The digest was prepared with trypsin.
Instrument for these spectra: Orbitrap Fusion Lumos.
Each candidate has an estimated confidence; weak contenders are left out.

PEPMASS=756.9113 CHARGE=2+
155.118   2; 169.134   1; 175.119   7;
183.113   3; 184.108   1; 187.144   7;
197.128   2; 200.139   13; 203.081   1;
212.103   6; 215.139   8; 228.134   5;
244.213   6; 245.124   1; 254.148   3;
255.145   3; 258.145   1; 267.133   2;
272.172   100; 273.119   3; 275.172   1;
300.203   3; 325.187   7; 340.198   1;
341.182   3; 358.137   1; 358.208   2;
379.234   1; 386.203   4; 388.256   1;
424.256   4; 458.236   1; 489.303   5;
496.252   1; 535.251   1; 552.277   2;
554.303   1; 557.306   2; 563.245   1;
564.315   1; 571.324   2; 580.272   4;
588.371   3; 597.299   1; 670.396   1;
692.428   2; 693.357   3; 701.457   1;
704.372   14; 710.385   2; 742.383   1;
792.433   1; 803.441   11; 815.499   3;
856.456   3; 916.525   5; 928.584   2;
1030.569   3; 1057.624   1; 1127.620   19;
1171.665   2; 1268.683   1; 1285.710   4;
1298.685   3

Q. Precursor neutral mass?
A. It is 1511.808 Da, since (m/z − 1.00728) × 2 gives that value.

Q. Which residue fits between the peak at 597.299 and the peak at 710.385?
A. Difference 113.086, in line with leucine or isoleucine (L/I) (residue mass 113.084).

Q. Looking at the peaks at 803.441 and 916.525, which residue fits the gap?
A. The gap is 113.084, which matches leucine or isoleucine (L/I), residue mass 113.084.

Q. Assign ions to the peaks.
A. 175.119 -> y1, 272.172 -> y2, 458.236 -> y4, 557.306 -> y5, 704.372 -> y6, 803.441 -> y7, 916.525 -> y8, 1030.569 -> y9, 1127.620 -> y10, 564.315 -> y10++, 1298.685 -> y12, 215.139 -> b2, 386.203 -> b4, 597.299 -> b6, 710.385 -> b7, 255.145 -> y2-NH3, 197.128 -> b2-H2O, 254.148 -> b3-H2O, 580.272 -> b6-NH3, 693.357 -> b7-NH3, 187.144 -> a2, 358.208 -> a4, 184.108 -> int. NP-CO, 200.139 -> int. NL-CO, 212.103 -> int. NP, 228.134 -> int. NL, 273.119 -> int. TGN, 325.187 -> int. PNL, 424.256 -> int. PNLV, 571.324 -> int. PNLVF, 670.396 -> int. PNLVFV

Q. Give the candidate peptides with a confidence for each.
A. LTGNPNLVFVADPR (prob. 0.99)

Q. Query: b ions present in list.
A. b2, b4, b6 and b7.

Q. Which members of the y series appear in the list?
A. y1, y2, y4, y5, y6, y7, y8, y9, y10 and y12.

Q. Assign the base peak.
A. Ion y2 is the peak at m/z 272.172: the last 2 residues (PR), charge 1+.